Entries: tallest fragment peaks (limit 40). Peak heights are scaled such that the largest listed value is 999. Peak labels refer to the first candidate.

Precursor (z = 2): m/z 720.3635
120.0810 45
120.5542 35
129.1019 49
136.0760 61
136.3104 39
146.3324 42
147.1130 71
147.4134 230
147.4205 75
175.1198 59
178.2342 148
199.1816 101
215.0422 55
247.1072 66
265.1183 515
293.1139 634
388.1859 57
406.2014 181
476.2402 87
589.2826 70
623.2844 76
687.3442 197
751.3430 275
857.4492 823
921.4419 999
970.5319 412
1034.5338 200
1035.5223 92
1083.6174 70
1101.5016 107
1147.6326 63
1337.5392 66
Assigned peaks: y1 (175.1198), y5 (623.2844), y6 (751.3430), y8 (921.4419), y9 (1034.5338), b2 (293.1139), b3 (406.2014), y6-CH4SO (687.3442), y8-CH4SO (857.4492), y9-CH4SO (970.5319), y10-CH4SO (1083.6174), b3-H2O (388.1859), a2 (265.1183), imm Y (136.0760)
Proposed sequence: EYLLGLQM(ox)ETAR
Confidence: 0.99
Alternative assignments: none close
Monoisotopic mass: 1438.7126 Da
Intensity explained: 76%
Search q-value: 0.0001
Observed mass: 1438.712 Da

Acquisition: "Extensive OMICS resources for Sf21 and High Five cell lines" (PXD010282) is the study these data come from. The study covers Spodoptera frugiperda and Trichoplusia ni. Sample conditions: strain: High Five; material: cells; extract: tryptic peptides, high pH reversed-phase prefractionated; method: MaxQuant Andromeda peak list, HCD FTMS. Digestion of the proteins employed trypsin. Note that fragments of known charge are reported as if singly charged.